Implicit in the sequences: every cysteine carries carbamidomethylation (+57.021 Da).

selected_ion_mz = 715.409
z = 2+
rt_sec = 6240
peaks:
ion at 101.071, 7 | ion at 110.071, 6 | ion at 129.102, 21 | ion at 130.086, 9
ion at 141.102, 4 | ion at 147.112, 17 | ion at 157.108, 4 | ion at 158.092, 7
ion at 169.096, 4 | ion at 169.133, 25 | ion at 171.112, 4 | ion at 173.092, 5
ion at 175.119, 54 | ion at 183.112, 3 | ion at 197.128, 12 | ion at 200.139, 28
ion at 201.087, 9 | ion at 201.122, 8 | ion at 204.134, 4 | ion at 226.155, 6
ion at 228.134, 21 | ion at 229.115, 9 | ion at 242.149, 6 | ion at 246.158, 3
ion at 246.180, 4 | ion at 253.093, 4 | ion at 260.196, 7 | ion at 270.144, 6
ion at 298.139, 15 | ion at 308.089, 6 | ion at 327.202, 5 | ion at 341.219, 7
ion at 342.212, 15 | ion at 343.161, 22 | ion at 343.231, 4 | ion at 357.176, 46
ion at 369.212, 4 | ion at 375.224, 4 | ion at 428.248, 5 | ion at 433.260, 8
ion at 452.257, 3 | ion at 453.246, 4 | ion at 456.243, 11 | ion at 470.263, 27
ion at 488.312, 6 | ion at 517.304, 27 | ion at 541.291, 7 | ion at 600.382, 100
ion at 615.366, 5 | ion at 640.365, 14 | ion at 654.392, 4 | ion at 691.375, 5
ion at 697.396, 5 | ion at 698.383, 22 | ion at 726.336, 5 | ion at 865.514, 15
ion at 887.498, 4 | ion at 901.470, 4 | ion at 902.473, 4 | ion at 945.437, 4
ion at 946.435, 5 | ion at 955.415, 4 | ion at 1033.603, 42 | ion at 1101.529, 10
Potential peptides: {"AEPVPAPKPEAPVK": "99%"}
Calculated mass: 1428.7977 Da
Intensity explained: 26%
Protein match: Nascent polypeptide-associated complex subunit alpha isoform X1 (naca, A0AC58IIH6)
Taxon: Danio rerio
Peak identities: [(1033.60, "y10+"), (517.30, "y10++"), (129.10, "y1-H2O+"), (147.11, "y1+"), (865.51, "y8+"), (298.14, "b3+"), (640.37, "y6+"), (201.09, "b2+"), (130.09, "y1-NH3+"), (433.26, "y8++"), (270.14, "a3+"), (615.37, "y12++"), (173.09, "a2+"), (246.18, "y2+"), (887.50, "b9+"), (343.23, "y3+")]

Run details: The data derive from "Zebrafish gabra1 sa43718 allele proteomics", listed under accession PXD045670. The sample was prepared from Danio rerio. Recorded for this sample: material: whole brain homogenate. Protease: trypsin. Measured on Q Exactive.